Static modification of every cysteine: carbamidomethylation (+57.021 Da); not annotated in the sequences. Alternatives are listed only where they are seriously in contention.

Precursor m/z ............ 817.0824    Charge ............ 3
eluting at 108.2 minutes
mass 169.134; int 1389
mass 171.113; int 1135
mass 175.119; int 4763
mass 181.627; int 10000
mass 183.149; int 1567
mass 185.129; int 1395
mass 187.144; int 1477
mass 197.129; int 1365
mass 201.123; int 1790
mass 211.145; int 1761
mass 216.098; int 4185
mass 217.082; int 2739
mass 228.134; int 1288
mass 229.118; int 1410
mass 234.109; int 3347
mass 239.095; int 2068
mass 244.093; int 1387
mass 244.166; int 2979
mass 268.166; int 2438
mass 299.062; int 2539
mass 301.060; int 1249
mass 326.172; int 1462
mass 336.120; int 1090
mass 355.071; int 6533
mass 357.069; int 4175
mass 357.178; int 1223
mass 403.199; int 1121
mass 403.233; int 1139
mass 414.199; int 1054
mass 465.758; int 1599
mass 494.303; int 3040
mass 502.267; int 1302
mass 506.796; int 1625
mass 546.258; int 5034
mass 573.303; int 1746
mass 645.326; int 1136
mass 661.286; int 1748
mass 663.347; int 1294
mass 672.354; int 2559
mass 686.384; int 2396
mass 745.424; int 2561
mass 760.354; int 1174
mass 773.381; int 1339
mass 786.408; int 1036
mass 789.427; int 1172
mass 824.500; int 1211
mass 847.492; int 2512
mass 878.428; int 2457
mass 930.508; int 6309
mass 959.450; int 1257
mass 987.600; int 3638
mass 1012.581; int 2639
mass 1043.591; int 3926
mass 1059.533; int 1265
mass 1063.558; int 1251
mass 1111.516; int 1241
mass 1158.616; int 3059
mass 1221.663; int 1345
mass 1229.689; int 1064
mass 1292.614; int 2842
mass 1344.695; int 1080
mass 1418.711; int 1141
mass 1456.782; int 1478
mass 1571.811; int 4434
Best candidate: LRESSLMLLDQGLDPLGYDVQS (90%)
PTMs: none
Molecular formula: C106H173N27O37S
Calculated mass: 2448.2206 Da
Precursor error: +1.9 ppm
Explained intensity: 39%
Bonds covered: 9 of 21
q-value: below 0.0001
Protein match: Nuclear pore complex protein (Nup107, G3GY25)
Observed mass: 2448.225 Da
Ions assigned:
216.098 → y2-H2O
217.082 → y2-NH3
234.109 → y2
268.166 → internal-PLG
326.172 → internal-LDP
336.120 → internal-GYD
357.178 → internal-LDQ
414.199 → internal-LDQG
465.758 → b8 2+
546.258 → internal-PLGYD
573.303 → b5
645.326 → internal-PLGYDV
663.347 → b12-H2O 2+
672.354 → b12 2+
686.384 → b6
786.408 → b14 2+
878.428 → y8
930.508 → b8
1043.591 → b9
1158.616 → b10
1456.782 → b13
1571.811 → b14

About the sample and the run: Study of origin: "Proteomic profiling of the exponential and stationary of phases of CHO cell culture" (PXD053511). This one is from Cricetulus griseus. Recorded for this sample: strain: CHO-K1GS (non-antibody producing); material: cell pellet; medium: CD FortiCHO with 4 mM L-glutamine; treatment: cycloheximide before harvest; dose: 100 µg/ml for 5 min; time: 96 h (exponential phase). Protein digestion was performed with trypsin. Acquisition details: instrument Orbitrap Eclipse, fragmentation HCD.